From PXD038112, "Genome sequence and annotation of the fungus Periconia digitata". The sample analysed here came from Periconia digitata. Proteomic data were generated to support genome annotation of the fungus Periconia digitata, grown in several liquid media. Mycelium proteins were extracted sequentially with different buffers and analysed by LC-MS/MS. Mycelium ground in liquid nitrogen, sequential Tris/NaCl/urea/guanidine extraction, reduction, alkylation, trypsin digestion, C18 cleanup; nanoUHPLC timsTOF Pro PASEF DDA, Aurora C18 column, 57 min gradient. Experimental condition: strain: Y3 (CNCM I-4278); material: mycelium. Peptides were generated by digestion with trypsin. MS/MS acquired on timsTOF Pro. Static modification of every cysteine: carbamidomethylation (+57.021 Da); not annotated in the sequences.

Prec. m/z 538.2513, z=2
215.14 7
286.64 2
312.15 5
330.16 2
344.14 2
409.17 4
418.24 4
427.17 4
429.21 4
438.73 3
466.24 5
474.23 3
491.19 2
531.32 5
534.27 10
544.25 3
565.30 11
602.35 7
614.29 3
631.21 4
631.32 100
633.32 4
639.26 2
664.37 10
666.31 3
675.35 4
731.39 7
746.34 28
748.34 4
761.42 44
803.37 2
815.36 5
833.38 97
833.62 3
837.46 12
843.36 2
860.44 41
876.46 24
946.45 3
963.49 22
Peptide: EISDPDMIR (99%)
Mods: none; Elemental formula: C44H74N12O17S; Monoisotopic mass: 1074.5016 Da; Matched intensity: 49%; Cleavages seen: 4 of 8; From protein: Fimbrin (PDIGIT_LOCUS8514, A0A9W4XKY7); Residues the ladder does not order: E1-I2, D6-R9
Peak assignments:
- b3-H2O+, 312.15
- b3+, 330.16
- y4+, 534.27
- y5-NH3+, 614.29
- y5+, 631.32
- y6+, 746.34
- y7-H2O+, 815.36
- y7+, 833.38